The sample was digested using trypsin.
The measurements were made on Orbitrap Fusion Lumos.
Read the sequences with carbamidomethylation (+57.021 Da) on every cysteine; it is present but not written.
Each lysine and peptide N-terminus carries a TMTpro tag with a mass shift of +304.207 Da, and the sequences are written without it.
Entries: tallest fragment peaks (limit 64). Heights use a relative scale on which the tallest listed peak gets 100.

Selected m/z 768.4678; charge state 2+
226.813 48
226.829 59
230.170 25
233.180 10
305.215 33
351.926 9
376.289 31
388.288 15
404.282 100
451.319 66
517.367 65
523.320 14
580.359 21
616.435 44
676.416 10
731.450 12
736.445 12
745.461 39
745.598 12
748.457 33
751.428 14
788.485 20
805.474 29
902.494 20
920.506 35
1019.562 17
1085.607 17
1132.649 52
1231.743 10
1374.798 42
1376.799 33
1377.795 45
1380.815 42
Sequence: VLVS[Formyl]GPAEK
ID confidence: probable
PTMs: formylation on S4; Elemental formula: C57[13C]14H120N12[15N]4O20; Bonds covered: 7 of 8; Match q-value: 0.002; Measured neutral mass: 1534.921 Da; Residues whose order the peaks leave open: P6-A7
Explained peaks: 404.28 [b1], 451.32 [y1], 517.37 [b2], 1132.65 [y8], 616.44 [b3], 920.51 [y6], 305.22 [whole tag], 748.46 [y4], 376.29 [a1], 805.47 [y5], 580.36 [y2], 902.49 [y6-H2O], 788.49 [b5], 1019.56 [y7], 1085.61 [b8], 731.45 [b4]